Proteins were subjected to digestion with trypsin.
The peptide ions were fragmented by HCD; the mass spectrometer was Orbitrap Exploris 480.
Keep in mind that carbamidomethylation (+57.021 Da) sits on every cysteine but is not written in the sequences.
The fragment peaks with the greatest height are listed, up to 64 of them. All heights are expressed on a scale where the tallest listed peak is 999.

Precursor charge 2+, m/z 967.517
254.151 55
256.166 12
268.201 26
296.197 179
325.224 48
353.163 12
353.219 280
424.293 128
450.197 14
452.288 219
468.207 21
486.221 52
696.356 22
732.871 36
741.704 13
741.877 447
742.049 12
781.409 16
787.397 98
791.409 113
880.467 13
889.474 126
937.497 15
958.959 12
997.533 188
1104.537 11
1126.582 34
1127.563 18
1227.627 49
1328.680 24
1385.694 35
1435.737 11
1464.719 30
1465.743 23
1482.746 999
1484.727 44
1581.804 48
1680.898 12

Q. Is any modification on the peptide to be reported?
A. No, there is none to report.

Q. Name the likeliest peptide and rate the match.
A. GVPVVPGTTEPIPSVEEAR - firm, 99%

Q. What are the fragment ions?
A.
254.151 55 b3
256.166 12 ?
268.201 26 ?
296.197 179 internal VPV
325.224 48 a4
353.163 12 ?
353.219 280 b4
424.293 128 a5
450.197 14 ?
452.288 219 b5
468.207 21 ?
486.221 52 internal PGTTE
696.356 22 ?
732.871 36 y14-H2O++
741.704 13 ?
741.877 447 y14++
742.049 12 ?
781.409 16 ?
787.397 98 y7
791.409 113 y15++
880.467 13 y17-H2O++
889.474 126 y17++
937.497 15 b10
958.959 12 ?
997.533 188 y9
1104.537 11 ?
1126.582 34 y10
1127.563 18 ?
1227.627 49 y11
1328.680 24 y12
1385.694 35 y13
1435.737 11 ?
1464.719 30 ?
1465.743 23 ?
1482.746 999 y14
1484.727 44 ?
1581.804 48 y15
1680.898 12 y16

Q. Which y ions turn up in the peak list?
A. y7, y9, y10, y11, y12, y13, y14, y15, y16 and y17.